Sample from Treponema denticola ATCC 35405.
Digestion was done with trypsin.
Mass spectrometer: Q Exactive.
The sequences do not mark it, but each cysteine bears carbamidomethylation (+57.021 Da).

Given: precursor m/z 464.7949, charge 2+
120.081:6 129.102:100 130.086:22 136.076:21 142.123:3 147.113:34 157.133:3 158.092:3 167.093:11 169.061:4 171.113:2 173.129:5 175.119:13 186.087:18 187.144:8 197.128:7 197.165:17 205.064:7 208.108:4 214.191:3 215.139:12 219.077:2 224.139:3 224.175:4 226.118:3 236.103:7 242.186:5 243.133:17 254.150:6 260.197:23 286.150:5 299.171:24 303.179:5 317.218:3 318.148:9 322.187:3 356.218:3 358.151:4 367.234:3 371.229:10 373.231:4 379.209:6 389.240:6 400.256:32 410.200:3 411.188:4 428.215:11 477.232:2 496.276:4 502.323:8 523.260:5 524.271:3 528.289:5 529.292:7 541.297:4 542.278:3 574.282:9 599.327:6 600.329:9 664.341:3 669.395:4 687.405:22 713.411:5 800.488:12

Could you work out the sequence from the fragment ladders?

Precursor m/z 464.7949 at 2+ works out to 927.575 Da neutral mass.

From a start of water plus a proton (19.018), the y ions read from the C-terminal end:
y1 147.113: +128.095 = K
y2 260.197: +113.084 = L/I
y3 389.240: +129.043 = E
y4 502.323: +113.083 = L/I
y6 687.405: +185.082 = tentatively A + N, or G + Q, order unknown
y7 800.488: +113.083 = L/I
Going from the last y ion to the whole peptide (MH+): 128.09 = K

b series from the N-terminal end, starting value H+ (1.007):
b2 242.186: +241.179 = tentatively K + L/I, order unknown
b? 669.395: +427.209 = residues left unassigned
Delta mass, final b ion to full peptide (MH+ minus water): 241.18 = tentatively K + L/I, order unknown

Combined: KL[gap 185.082]LELK. These steps give only the mass of each gap. L stands for leucine or isoleucine, which have the same mass.

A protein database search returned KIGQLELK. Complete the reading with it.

- GQ: calculated 185.080, observed 185.082
Its calculated mass is 927.575 Da, and the precursor gives 927.575.

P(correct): 0.99
Fragment annotation: 129.102 -> y1-H2O | 130.086 -> y1-NH3 | 147.113 -> y1 | 214.191 -> a2 | 224.175 -> b2-H2O | 242.186 -> b2 | 260.197 -> y2 | 299.171 -> internal IGQ | 356.218 -> internal LEL | 371.229 -> y3-H2O | 389.240 -> y3 | 428.215 -> internal GQLE | 502.323 -> y4 | 669.395 -> b6 | 687.405 -> y6 | 800.488 -> y7